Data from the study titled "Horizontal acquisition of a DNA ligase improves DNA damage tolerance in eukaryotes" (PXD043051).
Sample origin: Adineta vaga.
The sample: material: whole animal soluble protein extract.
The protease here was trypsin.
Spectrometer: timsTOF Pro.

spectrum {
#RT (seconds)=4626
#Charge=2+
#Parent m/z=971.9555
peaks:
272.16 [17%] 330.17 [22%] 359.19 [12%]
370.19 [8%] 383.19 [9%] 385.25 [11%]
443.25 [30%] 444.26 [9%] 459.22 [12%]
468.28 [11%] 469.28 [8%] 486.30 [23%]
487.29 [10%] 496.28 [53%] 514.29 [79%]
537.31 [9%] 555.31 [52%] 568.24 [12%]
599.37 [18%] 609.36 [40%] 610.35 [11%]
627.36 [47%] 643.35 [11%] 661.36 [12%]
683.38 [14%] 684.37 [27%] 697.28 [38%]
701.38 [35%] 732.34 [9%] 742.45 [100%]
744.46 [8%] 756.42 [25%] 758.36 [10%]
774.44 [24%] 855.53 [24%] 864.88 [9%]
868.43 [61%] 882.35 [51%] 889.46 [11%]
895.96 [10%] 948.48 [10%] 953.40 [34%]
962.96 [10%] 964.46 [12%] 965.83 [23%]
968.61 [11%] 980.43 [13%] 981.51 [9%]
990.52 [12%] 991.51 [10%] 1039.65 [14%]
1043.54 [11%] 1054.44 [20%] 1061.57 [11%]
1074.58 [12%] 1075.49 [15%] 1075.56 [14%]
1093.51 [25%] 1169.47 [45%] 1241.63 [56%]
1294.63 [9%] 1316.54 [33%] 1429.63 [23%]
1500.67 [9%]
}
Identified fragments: y4 (568.24) | y5 (697.28) | y7 (882.35) | y8 (953.40) | y9 (1054.44) | y10 (1169.47) | y11 (1316.54) | y12 (1429.63) | y13 (1500.67) | y15^2+ (864.88) | b3 (330.17) | b4 (443.25) | b5 (514.29) | b6 (627.36) | b7 (774.44) | b8 (889.46) | b9 (990.52) | b10 (1061.57) | b5-H2O (496.28) | b6-H2O (609.36) | b7-H2O (756.42) | b10-H2O (1043.54) | a6 (599.37) | p-H2O^2+ (962.96)
Best match: TIDLALFDTAGQEDYDR
How sure: 99%
Formula: C84H127N21O32
Calculated mass: 1941.8956 Da
Error: +0.4 ppm
Matched intensity: 47%
Neutral mass: 1941.896 Da
Order taken from the database: T1-I2, G11-Q12, D14-R17
Further peaks fit a co-eluting peptide: SALITSQPYLPTDPWPR, charge 2, m/z 971.51; its peaks: b3 (272.16) | b4 (385.25) | b5 (486.30) | y4 (555.31) | b7 (701.38) | y7 (868.43) | b10 (1074.58) | y10 (1241.63)